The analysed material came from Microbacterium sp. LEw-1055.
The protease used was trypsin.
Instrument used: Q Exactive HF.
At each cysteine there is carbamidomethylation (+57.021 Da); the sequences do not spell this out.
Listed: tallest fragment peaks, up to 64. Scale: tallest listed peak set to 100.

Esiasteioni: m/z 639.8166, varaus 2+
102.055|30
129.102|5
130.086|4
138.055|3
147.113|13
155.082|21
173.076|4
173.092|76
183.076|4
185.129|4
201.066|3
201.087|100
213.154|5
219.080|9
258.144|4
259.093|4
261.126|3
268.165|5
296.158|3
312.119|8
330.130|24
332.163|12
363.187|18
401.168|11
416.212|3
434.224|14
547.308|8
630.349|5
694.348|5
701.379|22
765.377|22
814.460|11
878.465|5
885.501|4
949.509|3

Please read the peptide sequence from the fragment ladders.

Neutral mass 1277.619 Da (precursor m/z 639.8166, 2+).

y series (read from the C-terminus; start 19.018, water plus a proton):
y1 147.113: +128.095 = K
y3 363.187: +216.074 = a gap, perhaps D + T, or E + S
y4 434.224: +71.037 = A
y5 547.308: +113.084 = L/I
y6 694.348: +147.040 = M(+15.99)
y7 765.377: +71.029 = A
y8 878.465: +113.088 = L/I
y9 949.509: +71.044 = A
From: last y ion; to: whole peptide (MH+); difference: 329.12 = an unresolved gap

Reading the b ions from the N-terminus, with a proton (1.007) as the start:
b2 201.087: +200.080 = a gap, perhaps A + E
b3 330.130: +129.043 = E
b4 401.168: +71.038 = A

That gives <gap 200.080>EALAM(ox)LA<gap 216.074>K; these steps do not settle the rest. L stands for leucine or isoleucine, which have the same mass.

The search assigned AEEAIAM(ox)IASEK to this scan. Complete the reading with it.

- AE: calculated 200.080, observed 200.080
- SE: calculated 216.075, observed 216.074
Its calculated mass is 1277.617 Da, and the precursor gives 1277.619.

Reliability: high, 99%
Interpreted peaks:
- 102.055: E immonium
- 129.102: y1-H2O
- 130.086: y1-NH3
- 147.113: y1
- 173.092: a2
- 183.076: b2-H2O
- 185.129: internal AI
- 201.087: b2
- 219.080: internal AM(ox)
- 258.144: y2-H2O
- 259.093: internal EE
- 261.126: internal M(ox)I
- 312.119: b3-H2O
- 330.130: b3
- 332.163: internal IAM(ox)
- 363.187: y3
- 401.168: b4
- 416.212: y4-H2O
- 434.224: y4
- 547.308: y5
- 630.349: y6-CH4SO
- 694.348: y6
- 701.379: y7-CH4SO
- 765.377: y7
- 878.465: y8
- 885.501: y9-CH4SO
- 949.509: y9